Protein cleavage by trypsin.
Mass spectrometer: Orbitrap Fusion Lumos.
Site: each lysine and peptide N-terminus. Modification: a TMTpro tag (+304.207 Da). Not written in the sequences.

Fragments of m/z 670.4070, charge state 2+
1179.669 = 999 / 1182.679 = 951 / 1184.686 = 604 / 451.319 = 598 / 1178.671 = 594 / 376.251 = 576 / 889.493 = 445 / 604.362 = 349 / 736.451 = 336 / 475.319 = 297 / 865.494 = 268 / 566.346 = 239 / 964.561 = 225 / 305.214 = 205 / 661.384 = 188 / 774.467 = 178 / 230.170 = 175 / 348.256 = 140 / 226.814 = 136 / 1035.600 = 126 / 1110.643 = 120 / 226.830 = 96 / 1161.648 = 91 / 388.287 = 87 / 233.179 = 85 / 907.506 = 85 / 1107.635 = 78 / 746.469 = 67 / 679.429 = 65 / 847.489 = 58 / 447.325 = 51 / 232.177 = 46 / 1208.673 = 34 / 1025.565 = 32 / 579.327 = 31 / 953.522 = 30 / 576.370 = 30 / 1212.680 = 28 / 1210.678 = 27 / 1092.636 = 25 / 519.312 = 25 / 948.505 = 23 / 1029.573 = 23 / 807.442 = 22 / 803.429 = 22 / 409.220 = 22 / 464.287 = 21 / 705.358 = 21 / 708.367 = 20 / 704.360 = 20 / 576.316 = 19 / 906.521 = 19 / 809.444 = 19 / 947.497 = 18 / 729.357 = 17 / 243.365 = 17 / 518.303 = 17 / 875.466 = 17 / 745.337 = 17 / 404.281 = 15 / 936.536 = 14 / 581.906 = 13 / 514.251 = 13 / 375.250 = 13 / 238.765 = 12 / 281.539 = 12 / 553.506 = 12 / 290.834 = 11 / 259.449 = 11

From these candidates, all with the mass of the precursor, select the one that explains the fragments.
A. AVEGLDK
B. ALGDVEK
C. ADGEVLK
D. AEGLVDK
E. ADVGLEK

A fits best. The b and y ions that match come to 12 for A, 6 for B, 4 for C, 6 for D and 4 for E.

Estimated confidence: secure
Peaks accounted for: y1 451.319, y2 566.346, y3 679.429, y4 736.451, y5 865.494, y6 964.561, b1 376.251, b2 475.319, b3 604.362, b4 661.384, b5 774.467, b6 889.493, y5-H2O 847.489, a1 348.256, a2 447.325, a3 576.370, a5 746.469, cleaved tag 305.214